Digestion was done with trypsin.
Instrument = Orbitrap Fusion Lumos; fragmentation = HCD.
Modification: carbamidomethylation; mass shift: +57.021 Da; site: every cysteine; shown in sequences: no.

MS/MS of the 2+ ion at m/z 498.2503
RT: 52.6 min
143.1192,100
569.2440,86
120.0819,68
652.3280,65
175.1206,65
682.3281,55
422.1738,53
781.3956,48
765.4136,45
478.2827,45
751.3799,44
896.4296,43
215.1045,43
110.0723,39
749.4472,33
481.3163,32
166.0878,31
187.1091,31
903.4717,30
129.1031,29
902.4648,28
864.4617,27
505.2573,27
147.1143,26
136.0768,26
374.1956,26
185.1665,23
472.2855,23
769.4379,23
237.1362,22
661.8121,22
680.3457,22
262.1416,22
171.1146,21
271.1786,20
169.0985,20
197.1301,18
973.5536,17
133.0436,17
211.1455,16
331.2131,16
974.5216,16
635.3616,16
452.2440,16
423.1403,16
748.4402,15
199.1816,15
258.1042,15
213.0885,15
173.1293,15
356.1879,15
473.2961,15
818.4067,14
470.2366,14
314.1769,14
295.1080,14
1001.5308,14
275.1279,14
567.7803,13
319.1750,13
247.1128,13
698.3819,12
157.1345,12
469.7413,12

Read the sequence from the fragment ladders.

Precursor: m/z 498.2503; charge: 2+; neutral mass: 994.486 Da.

y series | from C-terminus | start H2O + H+ (19.018):
y1 147.1143: +128.0965 = K
y2 262.1416: +115.0273 = D
y3 422.1738: +160.0322 = C(+57.02)
y4 569.2440: +147.0702 = F
y5 682.3281: +113.0841 = L/I
y6 781.3956: +99.0675 = V
y7 896.4296: +115.0340 = D
Difference between MH+ and the last y ion: 99.06 = V

The b series is read from the N-terminus and starts from a proton (1.007):
b2 215.1045: +214.0972 = a gap consistent with D + V
b3 314.1769: +99.0724 = V

The peptide assignment is VDVIFCDK, for which the calculated mass is 994.479 Da. The ladders do not distinguish L from I.

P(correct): 99%
Fragment matches: y1 = 147.11 | y2 = 262.14 | y3 = 422.17 | y4 = 569.24 | y5 = 682.33 | y6 = 781.40 | y7 = 896.43 | b2 = 215.10 | b3 = 314.18 | y1-H2O = 129.10 | a2 = 187.11 | int. FCD = 423.14 | imm. F = 120.08 | imm. C(cam) = 133.04